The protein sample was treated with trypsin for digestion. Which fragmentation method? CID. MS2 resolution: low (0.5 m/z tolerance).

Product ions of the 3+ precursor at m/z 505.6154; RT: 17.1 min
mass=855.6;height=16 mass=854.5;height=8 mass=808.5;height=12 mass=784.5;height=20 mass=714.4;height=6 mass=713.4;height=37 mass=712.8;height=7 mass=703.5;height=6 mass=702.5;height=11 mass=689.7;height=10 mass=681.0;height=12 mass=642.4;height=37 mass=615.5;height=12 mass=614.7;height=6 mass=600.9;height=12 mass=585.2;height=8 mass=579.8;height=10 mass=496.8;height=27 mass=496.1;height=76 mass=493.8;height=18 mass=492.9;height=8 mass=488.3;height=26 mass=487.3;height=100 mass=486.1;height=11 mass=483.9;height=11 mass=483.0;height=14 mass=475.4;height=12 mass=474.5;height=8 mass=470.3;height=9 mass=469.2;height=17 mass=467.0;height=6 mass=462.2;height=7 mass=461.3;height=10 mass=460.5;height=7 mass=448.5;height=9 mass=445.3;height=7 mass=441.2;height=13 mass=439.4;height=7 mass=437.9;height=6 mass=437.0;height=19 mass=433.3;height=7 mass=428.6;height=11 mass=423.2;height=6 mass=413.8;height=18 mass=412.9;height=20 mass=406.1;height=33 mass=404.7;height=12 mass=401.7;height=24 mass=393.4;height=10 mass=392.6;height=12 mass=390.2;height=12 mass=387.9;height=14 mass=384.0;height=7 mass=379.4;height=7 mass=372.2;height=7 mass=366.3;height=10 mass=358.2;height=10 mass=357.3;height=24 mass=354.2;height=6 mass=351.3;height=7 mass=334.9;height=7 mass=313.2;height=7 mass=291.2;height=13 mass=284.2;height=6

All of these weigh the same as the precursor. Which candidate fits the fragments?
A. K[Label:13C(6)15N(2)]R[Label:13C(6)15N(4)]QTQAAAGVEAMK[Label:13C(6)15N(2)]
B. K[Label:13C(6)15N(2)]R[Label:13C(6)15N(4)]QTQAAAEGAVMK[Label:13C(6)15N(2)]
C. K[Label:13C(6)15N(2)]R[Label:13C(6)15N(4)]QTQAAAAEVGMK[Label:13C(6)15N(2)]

Best fit: A
Match counts for b and y ions: 16 for A, 13 for B and 13 for C.

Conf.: 0.99
Assigned peaks:
y3: 357.3
b6++: 366.3
y9++ or b8-H2O++: 428.6
b11++: 579.8
b12++: 615.5
y6: 642.4
b13++ or y13-H2O++: 681.0
y7: 713.4
y8: 784.5
y9 or b8-H2O: 855.6